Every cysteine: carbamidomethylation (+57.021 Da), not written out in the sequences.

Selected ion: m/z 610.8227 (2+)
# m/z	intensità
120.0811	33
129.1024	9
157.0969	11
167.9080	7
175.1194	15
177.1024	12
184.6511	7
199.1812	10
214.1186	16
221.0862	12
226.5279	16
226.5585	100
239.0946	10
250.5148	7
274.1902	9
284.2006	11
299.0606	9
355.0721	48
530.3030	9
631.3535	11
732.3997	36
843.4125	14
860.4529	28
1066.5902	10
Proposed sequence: VGGFQTTNAAVR (secure, 99%)
Formula: C52H85N17O17
Theoretical neutral mass: 1219.6309 Da
Precursor mass error: -0.1 ppm
Matched intensity: 39%
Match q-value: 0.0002
Order not shown by the fragments: V1-G2, N8-A10
Ions assigned: 120.0811 Imm-F; 129.1024 a2; 157.0969 b2; 175.1194 y1; 214.1186 b3; 274.1902 y2; 530.3030 y5; 631.3535 y6; 732.3997 y7; 860.4529 y8

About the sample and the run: Species: Fomitopsis pinicola. The digest was prepared with trypsin. MS instrument: Orbitrap Exploris 480.